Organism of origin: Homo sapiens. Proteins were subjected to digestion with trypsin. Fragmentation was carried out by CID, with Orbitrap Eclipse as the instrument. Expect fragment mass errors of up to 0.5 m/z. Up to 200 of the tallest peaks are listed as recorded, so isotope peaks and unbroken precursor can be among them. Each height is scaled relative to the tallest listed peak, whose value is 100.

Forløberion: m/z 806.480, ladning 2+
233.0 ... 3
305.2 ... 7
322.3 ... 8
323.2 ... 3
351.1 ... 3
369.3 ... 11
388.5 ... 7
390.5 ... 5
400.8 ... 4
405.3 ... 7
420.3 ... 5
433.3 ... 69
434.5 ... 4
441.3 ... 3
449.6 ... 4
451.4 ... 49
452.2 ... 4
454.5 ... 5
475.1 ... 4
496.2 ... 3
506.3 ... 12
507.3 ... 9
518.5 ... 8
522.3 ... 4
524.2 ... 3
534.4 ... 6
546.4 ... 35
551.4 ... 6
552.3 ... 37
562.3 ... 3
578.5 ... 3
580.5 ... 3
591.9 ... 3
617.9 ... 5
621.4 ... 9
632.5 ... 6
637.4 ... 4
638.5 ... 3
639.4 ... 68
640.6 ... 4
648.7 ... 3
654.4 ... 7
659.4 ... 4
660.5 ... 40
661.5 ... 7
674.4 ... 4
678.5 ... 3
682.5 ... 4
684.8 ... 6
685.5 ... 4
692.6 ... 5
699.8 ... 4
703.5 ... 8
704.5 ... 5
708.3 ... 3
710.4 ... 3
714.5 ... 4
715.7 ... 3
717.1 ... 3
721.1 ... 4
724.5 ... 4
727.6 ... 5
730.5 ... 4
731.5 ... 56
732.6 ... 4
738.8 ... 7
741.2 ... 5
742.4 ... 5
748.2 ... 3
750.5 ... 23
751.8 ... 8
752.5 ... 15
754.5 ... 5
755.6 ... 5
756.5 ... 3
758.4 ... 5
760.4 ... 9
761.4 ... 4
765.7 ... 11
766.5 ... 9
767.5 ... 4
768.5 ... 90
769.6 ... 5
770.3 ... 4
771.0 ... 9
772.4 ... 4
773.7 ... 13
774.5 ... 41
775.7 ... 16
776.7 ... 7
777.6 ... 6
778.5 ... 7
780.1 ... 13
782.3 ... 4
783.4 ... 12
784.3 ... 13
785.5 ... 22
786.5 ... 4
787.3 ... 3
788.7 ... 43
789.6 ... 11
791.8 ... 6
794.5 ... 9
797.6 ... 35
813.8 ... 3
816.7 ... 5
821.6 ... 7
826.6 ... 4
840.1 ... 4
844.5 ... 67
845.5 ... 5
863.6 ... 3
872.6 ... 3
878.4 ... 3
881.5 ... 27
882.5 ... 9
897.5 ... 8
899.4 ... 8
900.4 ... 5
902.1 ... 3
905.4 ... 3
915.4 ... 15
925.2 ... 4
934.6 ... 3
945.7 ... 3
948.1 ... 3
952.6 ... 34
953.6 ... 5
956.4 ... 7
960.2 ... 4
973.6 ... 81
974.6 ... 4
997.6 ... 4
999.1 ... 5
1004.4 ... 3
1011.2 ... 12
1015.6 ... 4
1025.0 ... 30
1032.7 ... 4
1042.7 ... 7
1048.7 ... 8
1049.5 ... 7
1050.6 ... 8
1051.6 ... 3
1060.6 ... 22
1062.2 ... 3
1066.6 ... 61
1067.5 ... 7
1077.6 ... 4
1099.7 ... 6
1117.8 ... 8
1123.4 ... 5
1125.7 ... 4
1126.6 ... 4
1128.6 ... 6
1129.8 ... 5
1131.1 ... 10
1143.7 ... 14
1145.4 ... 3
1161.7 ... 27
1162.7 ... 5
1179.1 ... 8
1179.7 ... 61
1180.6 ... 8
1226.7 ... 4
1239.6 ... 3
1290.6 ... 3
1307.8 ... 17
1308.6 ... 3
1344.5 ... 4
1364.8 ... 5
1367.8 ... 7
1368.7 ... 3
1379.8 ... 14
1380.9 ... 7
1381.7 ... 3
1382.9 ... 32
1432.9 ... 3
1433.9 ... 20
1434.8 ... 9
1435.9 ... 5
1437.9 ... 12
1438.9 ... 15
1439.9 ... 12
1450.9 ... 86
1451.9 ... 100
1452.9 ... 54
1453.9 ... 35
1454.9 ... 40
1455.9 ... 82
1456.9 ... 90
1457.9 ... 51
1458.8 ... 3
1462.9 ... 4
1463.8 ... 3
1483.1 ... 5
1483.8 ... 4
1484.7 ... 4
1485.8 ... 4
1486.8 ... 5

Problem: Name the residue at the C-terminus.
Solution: Lysine, written K.

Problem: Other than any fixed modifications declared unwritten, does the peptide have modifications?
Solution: The answer is yes: a TMTpro tag on the N-terminus and a TMTpro tag on K9.

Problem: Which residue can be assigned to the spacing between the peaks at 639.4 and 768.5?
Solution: The gap equals 129.1 and corresponds to glutamate (E), which has a residue mass of 129.0.

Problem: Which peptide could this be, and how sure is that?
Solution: (+304.21)-QLNAIESTK(+304.21)
Chance of being right: 99%
Close rivals: -

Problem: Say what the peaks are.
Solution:
m/z 405.3: a1
m/z 433.3: b1
m/z 451.4: y1
m/z 452.2: y1 isotope
m/z 518.5: a2
m/z 546.4: b2
m/z 552.3: y2
m/z 621.4: y3-H2O
m/z 632.5: a3
m/z 639.4: y3
m/z 640.6: y3 isotope
m/z 660.5: b3
m/z 661.5: b3 isotope
m/z 703.5: a4
m/z 714.5: b4-NH3
m/z 731.5: b4
m/z 732.6: b4 isotope
m/z 750.5: y4-H2O
m/z 768.5: y4
m/z 769.6: y4 isotope
m/z 797.6: precursor-H2O++
m/z 826.6: b5-H2O
m/z 844.5: b5
m/z 845.5: b5 isotope
m/z 863.6: y5-H2O
m/z 881.5: y5
m/z 882.5: y5 isotope
m/z 934.6: y6-H2O
m/z 952.6: y6
m/z 953.6: y6 isotope
m/z 973.6: b6
m/z 974.6: b6 isotope
m/z 1042.7: b7-H2O
m/z 1060.6: b7
m/z 1066.6: y7
m/z 1067.5: y7 isotope
m/z 1143.7: b8-H2O
m/z 1161.7: b8
m/z 1179.7: y8
m/z 1180.6: y8 isotope

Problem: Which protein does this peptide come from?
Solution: PHD finger protein 3 (PHF3, Q92576), residues 450 to 458.

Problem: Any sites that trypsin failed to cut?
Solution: No, none.